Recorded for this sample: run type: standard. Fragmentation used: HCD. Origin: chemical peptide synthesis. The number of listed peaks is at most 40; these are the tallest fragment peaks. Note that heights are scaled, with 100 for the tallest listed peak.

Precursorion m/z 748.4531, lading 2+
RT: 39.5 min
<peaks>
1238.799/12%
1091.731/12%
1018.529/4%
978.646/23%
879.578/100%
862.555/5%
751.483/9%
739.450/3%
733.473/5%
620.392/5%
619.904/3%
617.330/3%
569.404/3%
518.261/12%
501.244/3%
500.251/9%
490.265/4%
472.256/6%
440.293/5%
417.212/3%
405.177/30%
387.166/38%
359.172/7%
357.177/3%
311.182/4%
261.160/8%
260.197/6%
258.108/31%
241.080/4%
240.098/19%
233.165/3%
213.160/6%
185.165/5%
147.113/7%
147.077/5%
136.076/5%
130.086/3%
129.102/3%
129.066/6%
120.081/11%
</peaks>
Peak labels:
y1+: 147.11
y2+: 260.20
y5+: 569.40
y8+: 879.58
y8++: 440.29
y9+: 978.65
y10+: 1091.73
y11+: 1238.80
y11++: 619.90
b2+: 258.11
b3+: 405.18
b4+: 518.26
b5+: 617.33
y1-H2O+: 129.10
y1-NH3+: 130.09
y8-NH3+: 862.56
b2-H2O+: 240.10
b2-NH3+: 241.08
b3-H2O+: 387.17
b4-H2O+: 500.25
a4+: 490.27
p-H2O++: 739.45
internal LV-CO: 185.17
internal LV: 213.16
internal FL-CO: 233.17
internal FL: 261.16
internal PGR: 311.18
internal PGRPVI: 620.39
imm(F): 120.08
Putative IDs: {"EQFLVPGRPVILK": 0.99}
Mods: none | Formula: C71H118N18O17 | Monoisotopic mass: 1494.8922 Da | Intensity explained: 87% | Backbone bonds with an ion: 7 of 12 | Observed mass: 1494.892 Da